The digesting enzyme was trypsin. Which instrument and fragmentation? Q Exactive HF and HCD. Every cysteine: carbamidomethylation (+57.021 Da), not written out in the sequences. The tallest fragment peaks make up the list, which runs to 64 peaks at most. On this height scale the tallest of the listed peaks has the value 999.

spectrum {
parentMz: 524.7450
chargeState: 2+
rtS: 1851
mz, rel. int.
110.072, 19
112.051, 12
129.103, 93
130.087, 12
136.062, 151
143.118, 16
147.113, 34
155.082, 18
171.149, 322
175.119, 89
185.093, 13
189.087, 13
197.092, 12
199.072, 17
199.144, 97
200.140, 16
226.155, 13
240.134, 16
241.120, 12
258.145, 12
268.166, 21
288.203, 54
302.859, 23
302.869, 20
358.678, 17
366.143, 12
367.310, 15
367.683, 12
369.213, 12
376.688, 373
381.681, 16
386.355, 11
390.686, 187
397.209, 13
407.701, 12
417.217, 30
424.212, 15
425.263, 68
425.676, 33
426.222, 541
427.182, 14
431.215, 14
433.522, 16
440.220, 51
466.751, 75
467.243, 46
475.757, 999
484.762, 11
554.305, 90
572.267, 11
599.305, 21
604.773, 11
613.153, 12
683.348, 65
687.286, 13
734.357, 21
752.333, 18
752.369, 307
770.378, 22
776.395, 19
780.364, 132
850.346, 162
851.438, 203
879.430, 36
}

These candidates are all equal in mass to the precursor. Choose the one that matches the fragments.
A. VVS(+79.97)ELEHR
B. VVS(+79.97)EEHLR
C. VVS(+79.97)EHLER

The answer is B. Compare the matched b and y ions: 7 for A, 9 for B and 7 for C.

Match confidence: 99%
What each peak is: 110.072 immonium H, 171.149 a2+, 175.119 y1+, 199.144 b2+, 268.166 b3-H3PO4+, 288.203 y2+, 366.143 b3+, 376.688 y6-H3PO4++, 397.209 b4-H3PO4+, 425.263 y3+, 425.676 y6++, 426.222 y7-H3PO4++, 475.757 precursor-H3PO4++, 554.305 y4+, 683.348 y5+, 752.369 y6-H3PO4+, 776.395 b7-H3PO4+, 850.346 y6+, 851.438 y7-H3PO4+